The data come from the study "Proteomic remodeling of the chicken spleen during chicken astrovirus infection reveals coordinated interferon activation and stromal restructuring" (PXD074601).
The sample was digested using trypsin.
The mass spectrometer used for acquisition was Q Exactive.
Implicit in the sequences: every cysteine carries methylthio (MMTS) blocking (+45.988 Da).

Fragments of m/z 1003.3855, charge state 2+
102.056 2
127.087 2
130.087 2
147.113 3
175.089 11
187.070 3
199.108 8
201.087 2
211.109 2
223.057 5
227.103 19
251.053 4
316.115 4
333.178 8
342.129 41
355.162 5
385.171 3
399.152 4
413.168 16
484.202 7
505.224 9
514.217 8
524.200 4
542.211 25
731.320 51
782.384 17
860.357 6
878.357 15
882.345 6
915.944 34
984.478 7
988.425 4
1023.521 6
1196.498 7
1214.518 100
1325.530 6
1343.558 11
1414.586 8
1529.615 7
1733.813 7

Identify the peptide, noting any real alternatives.
- TCPEDAEPEQEPEGDGEK: 0.99

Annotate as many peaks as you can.
147.113 → y1
333.178 → y3
505.224 → y5
731.320 → y7
860.357 → y8
988.425 → y9
1214.518 → y11
1343.558 → y12
1414.586 → y13
1529.615 → y14
878.357 → y16(2+)
251.053 → b2
130.087 → y1-NH3
1196.498 → y11-H2O
1325.530 → y12-H2O
223.057 → a2
187.070 → internal DA
199.108 → internal PE-CO
201.087 → internal AE
227.103 → internal PE
316.115 → internal EDA
342.129 → internal PED
355.162 → internal PEQ
399.152 → internal PEGD
413.168 → internal PEDA
484.202 → internal EPEQ
542.211 → internal PEDAE
102.056 → E immonium

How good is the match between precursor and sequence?
The theoretical value, m/z 1003.3855, yields a relative error of 0.0 ppm.

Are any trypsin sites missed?
The peptide contains none.